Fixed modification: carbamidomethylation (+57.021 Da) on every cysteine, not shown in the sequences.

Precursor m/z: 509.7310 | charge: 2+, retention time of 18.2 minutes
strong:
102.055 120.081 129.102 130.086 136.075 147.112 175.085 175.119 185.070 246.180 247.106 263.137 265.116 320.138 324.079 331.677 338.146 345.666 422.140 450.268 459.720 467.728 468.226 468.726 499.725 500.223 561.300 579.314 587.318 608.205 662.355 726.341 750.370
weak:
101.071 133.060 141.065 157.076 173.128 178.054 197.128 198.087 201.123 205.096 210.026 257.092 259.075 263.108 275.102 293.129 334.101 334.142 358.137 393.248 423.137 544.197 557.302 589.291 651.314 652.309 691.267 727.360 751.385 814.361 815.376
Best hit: EYM[Oxidation]EGFVK, probability 99%
Modified residues: oxidation on M3; Molecular formula: C46H67N9O15S; Theoretical neutral mass: 1017.4477 Da; Explained intensity: 48%; Cleavages seen: 6 of 7; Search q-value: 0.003; Observed mass: 1017.447 Da; Stretches of unproven order: E1-Y2
What each peak is:
147.112,y1
129.102,y1-H2O
136.075,imm(Y)
422.140,b3-H2O
579.314,y5
450.268,y4
130.086,y1-NH3
265.116,a2
246.180,y2
726.341,y6
102.055,a1
561.300,y5-H2O
608.205,b5-H2O
120.081,imm(F)
275.102,b2-H2O
393.248,y3
205.096,internal GF

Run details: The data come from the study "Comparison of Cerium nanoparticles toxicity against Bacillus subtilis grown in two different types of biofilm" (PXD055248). The sample is from Bacillus subtilis. Recorded for this sample: strain: NCIB3610. The peptides result from digestion with trypsin. What were the spectra measured on? Q Exactive.